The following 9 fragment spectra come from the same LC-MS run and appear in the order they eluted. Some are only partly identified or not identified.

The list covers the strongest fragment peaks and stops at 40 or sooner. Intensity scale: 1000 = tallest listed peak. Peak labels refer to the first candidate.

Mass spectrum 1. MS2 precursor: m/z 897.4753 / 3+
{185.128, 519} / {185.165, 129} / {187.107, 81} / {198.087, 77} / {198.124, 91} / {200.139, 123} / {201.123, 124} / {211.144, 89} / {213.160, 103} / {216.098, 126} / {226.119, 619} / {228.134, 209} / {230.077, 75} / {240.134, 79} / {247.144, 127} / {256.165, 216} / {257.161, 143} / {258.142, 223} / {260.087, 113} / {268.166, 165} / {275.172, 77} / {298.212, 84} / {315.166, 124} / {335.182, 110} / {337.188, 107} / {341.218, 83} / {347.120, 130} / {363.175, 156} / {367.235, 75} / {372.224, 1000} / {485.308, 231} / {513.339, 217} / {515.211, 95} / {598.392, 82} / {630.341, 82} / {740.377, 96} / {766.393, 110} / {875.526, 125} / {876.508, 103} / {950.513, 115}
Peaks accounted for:
mz,ion
275.172,y2
372.224,y3
485.308,y4
598.392,y5
185.128,b2
256.165,b3
740.377,b7
950.513,b9
257.161,y2-H2O
258.142,y2-NH3
298.212,IAI internal
315.166,QSV internal
341.218,QVI internal
515.211,PSTND internal
Possible identities:
* AIAIM[+15.9949]SHPIPSTNDSQSVQVILPQK	0.85
* AIAIMSH[+15.9949]PIPSTNDSQSVQVILPQK	0.05
Localization is not certain.
Modifications: oxidation on M5
Share of listed intensity explained: 47%
Cleavages seen: 8 of 24
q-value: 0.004

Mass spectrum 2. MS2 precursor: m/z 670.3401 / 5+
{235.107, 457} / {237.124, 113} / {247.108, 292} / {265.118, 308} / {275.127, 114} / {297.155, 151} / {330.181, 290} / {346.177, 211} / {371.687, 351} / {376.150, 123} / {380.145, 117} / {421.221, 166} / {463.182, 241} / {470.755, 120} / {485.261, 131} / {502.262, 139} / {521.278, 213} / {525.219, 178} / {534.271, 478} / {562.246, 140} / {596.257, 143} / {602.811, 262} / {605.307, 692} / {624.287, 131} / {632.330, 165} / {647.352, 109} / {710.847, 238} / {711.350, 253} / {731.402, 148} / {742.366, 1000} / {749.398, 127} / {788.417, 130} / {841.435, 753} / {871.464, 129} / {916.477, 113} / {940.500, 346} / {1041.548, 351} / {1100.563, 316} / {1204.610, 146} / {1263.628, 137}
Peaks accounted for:
mz,ion
534.271,y5
605.307,y6
742.366,y7
371.687,y7²⁺
841.435,y8
421.221,y8²⁺
940.500,y9
470.755,y9²⁺
1041.548,y10
521.278,y10²⁺
1204.610,y11
602.811,y11²⁺
710.847,y13²⁺
235.107,b2
330.181,b3-H2O
237.124,YT-CO internal
247.108,YT-H2O internal
265.118,YT internal
275.127,HH internal
380.145,SEY internal
711.350,y13²⁺ 13C
Possible identities:
* FSIK[+57.0215]GQPVHHFVGTSTFSEYTVVHAGC[+57.0215]VAK	0.10
* FSIKGQPVH[+57.0215]HFVGTSTFSEYTVVHAGC[+57.0215]VAK	0.10
* FSIKGQPVHH[+57.0215]FVGTSTFSEYTVVHAGC[+57.0215]VAK	0.10
Localization is not certain.

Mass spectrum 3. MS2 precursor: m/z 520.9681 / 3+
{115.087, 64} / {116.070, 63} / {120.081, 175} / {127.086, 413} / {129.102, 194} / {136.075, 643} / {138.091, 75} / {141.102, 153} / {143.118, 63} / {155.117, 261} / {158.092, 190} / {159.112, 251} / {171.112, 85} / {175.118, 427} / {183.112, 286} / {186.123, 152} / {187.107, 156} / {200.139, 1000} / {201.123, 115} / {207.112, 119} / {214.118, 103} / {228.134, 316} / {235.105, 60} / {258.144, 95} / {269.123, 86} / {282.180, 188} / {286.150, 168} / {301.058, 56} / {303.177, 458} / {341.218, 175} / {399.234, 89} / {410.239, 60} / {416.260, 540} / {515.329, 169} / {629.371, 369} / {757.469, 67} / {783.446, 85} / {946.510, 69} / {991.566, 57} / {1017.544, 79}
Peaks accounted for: no assignments
Possible identities: no reliable match

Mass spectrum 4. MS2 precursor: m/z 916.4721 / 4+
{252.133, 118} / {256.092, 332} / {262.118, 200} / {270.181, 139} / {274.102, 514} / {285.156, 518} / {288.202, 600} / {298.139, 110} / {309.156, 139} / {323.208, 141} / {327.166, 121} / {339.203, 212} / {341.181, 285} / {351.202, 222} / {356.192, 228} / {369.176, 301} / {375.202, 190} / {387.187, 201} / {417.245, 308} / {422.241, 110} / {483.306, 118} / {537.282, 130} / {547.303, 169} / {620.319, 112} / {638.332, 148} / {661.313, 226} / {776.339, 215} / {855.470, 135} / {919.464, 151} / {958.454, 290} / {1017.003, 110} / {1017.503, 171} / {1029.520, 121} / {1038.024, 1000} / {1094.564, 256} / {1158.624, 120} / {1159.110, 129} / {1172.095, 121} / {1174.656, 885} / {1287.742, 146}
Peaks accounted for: no assignments
Possible identities: not identified

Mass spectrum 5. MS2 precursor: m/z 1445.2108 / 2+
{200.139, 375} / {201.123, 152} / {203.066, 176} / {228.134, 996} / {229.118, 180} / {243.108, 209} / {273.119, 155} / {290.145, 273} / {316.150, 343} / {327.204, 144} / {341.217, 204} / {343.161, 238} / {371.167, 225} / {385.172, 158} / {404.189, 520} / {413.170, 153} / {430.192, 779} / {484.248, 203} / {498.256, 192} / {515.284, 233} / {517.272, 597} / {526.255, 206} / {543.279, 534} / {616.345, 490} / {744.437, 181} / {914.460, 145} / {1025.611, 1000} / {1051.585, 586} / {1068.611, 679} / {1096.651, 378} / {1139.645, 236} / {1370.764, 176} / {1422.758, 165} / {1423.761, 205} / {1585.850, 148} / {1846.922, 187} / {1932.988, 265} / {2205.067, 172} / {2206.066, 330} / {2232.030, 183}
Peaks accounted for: no assignments
Possible identities: unknown

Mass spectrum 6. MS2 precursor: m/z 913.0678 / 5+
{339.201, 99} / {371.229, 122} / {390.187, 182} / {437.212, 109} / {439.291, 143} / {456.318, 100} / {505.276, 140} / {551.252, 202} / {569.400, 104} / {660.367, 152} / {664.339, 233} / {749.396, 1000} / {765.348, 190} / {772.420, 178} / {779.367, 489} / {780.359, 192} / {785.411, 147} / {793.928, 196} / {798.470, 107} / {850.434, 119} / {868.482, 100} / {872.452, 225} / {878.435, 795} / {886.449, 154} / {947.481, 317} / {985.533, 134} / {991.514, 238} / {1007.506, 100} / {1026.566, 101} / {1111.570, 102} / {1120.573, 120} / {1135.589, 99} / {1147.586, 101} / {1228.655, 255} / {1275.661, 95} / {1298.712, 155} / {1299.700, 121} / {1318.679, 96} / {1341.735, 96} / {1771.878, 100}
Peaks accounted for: no assignments
Possible identities: unidentified

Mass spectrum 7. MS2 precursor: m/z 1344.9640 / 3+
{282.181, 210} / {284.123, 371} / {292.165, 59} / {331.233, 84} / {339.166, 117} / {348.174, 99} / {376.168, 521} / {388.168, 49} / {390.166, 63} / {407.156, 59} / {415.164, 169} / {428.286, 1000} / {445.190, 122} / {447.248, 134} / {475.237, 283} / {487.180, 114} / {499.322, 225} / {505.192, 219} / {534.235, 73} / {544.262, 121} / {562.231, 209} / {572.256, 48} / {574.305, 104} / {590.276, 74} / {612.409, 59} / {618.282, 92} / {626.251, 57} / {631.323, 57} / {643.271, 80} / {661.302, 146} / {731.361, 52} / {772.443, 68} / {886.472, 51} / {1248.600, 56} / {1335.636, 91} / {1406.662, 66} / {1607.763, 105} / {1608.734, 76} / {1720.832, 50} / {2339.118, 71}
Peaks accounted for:
mz,ion
331.233,y3
428.286,y4
499.322,y5
612.409,y6
772.443,y7
886.472,y8
1248.600,y11
1335.636,y12
1406.662,y13
1607.763,y15
1720.832,y16
284.123,b3
415.164,b4
562.231,b5
661.302,b6
534.235,a5
282.181,LAP internal
292.165,YK internal
376.168,PMF internal
390.166,PEY internal
407.156,NEY internal
475.237,PMFV internal
487.180,NENE internal
505.192,PEYD internal
574.305,PMFVV internal
631.323,PMFVVG internal
731.361,PEYDII internal
Possible identities:
* DAPMFVVGVNENEYKPEYDIISNASC[+57.0215]TTNC[+57.0215]LAPLAK at M+2	0.85
Modifications: carbamidomethylation on C26 and carbamidomethylation on C30
Share of listed intensity explained: 80%
Cleavages seen: 15 of 35

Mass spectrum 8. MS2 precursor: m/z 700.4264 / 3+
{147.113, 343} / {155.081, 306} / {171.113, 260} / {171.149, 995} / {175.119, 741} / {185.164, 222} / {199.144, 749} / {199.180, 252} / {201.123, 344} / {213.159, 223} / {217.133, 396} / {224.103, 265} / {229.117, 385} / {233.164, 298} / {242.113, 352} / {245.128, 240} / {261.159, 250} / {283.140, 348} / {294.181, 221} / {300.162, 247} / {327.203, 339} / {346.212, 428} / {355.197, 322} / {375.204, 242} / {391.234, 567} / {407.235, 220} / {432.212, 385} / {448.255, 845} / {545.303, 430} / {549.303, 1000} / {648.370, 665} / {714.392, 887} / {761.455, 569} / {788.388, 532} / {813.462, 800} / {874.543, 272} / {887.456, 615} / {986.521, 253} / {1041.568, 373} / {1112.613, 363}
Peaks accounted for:
mz,ion
147.113,y1
294.181,y2
391.234,y3
448.255,y4
549.303,y5
648.370,y6
761.455,y7
874.543,y8
199.144,b2
346.212,b3
171.149,a2
224.103,PSG-H2O internal
242.113,PSG internal
355.197,LPSG internal
Possible identities:
* VVFLK[+43.0058]QLPSGLLLVTGPFK	0.90
Modifications: carbamylation on K5
Share of listed intensity explained: 43%
Cleavages seen: 10 of 18
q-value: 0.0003

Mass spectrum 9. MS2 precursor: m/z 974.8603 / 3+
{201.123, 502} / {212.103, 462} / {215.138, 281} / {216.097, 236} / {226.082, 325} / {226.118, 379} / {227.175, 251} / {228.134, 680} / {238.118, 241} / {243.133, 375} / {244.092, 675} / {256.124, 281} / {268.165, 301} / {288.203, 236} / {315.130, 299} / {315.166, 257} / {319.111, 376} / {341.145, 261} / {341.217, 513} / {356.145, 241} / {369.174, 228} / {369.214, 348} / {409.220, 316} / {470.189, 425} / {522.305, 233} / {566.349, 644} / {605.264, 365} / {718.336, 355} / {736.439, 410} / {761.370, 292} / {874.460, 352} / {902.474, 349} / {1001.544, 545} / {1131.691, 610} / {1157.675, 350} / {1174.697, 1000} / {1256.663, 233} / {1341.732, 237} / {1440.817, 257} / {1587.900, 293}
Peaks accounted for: no assignments
Possible identities: no peptide assigned

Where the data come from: Enzyme used for proteolysis: trypsin. Spectra were acquired by HCD fragmentation.